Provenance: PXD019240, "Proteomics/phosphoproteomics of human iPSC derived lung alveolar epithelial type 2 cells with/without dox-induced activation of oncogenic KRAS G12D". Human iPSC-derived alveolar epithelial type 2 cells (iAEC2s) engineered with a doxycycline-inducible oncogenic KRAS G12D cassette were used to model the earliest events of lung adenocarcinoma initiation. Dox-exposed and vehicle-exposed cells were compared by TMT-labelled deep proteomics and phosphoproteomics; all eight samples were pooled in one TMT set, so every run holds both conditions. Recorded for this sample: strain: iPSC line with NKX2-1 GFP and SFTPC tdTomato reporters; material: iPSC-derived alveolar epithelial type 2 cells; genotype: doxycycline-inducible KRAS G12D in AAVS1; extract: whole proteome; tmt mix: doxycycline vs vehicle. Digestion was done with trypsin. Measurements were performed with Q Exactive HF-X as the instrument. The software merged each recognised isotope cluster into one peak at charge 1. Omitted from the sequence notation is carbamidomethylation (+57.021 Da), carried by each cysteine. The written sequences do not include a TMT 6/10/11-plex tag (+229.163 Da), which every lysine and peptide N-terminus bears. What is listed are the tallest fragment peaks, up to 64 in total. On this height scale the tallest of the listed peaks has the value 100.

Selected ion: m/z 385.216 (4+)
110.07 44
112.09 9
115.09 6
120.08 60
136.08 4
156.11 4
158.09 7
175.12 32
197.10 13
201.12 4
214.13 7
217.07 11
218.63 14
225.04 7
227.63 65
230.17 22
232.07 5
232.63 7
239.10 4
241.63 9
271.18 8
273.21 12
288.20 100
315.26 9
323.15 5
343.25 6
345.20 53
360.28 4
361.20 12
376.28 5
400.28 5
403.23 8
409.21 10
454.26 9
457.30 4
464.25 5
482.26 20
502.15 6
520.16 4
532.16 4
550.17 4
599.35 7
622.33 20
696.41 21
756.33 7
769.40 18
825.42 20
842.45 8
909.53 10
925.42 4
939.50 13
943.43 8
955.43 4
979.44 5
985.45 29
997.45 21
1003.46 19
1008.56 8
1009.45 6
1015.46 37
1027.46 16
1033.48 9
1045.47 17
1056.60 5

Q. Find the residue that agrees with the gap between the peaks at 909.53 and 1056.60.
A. Subtraction gives 147.07, which matches the residue mass of phenylalanine (F) (147.07).

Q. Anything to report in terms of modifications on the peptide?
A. Modifications to report: none.

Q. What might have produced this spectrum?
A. DHFGRPPVDIR (confidence 99%)

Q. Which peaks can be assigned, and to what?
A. 288.20 = y2, 120.08 = Imm-F, 345.20 = b1, 110.07 = Imm-H, 175.12 = y1, 230.17 = whole tag, 696.41 = y6, 825.42 = b5-17, 482.26 = b2, 939.50 = b6, 361.20 = internal-FGR, 409.21 = internal-PPVD, 909.53 = y8, 112.09 = Imm-R-17, 454.26 = a2, 241.63 = b2^2, 403.23 = y3, 842.45 = b5, 271.18 = y2-17, 214.13 = internal-GR, 599.35 = y5, 158.09 = y1-17, 232.63 = b2-18^2, 464.25 = b2-18, 1056.60 = y9

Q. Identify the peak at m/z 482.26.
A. The ion at m/z 482.26 is b2, corresponding to the first 2 residues (DH), charge 1+.

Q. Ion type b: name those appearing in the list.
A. b1, b2, b5 and b6.